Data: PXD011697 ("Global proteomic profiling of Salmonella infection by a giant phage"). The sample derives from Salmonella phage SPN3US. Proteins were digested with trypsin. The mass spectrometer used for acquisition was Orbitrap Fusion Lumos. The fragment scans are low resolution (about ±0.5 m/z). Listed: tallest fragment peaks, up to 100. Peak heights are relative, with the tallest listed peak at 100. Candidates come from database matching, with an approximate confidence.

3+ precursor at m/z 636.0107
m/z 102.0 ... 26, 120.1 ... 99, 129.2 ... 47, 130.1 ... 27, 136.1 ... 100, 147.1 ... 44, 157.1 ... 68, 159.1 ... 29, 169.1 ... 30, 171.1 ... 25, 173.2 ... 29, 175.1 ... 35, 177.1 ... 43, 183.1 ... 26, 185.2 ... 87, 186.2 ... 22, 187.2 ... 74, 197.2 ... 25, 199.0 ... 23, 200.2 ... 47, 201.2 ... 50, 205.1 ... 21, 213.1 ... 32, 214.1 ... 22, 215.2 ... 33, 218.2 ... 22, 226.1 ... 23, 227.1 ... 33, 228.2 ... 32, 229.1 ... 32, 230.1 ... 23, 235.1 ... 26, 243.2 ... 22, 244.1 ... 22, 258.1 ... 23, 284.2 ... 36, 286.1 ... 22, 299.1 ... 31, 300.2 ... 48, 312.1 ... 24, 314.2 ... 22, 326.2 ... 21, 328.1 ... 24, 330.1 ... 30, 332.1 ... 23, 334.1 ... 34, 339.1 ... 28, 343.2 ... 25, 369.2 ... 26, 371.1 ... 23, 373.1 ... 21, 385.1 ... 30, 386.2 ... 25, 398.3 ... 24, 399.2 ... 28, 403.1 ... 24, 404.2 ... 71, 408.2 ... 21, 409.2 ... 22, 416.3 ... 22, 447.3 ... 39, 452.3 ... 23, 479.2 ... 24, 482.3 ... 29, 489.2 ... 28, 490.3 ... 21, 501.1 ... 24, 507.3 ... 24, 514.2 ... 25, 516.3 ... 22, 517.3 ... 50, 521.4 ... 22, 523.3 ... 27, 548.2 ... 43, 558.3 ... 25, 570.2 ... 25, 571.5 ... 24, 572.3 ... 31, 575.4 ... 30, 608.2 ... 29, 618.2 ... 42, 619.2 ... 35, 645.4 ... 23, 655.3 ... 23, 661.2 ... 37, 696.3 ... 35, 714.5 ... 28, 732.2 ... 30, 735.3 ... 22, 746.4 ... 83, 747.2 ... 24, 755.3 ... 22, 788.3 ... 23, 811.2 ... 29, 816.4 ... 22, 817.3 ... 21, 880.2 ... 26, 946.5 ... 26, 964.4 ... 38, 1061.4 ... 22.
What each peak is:
- y1 +K, 147.1
- y2 +A, 218.2
- y3++ +V, 159.1
- y4 +S, 404.2
- y5 +L, 517.3
- y6 +Q, 645.4
- y7 +T, 746.4
- y9 +SL, 946.5
- b2 +LA, 185.2
- b3 +D, 300.2
- b4 +V, 399.2
- b5 +D, 514.2
- b6 +F, 661.2
- b7 +A, 732.2
- a2, 157.1
- y2-H2O or b4++, 200.2
- imm(F), 120.1
- y7 isotope, 747.2
Leading candidate: LADVDFALDSLTQLSVAK (near certain, 99%)
Formula: C85H140N20O29
Calculated monoisotopic mass: 1905.0095 Da
Precursor error: +0.4 ppm
Matched intensity: 26%
Bond coverage: 14 of 17
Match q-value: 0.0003
Measured neutral mass: 1905.010 Da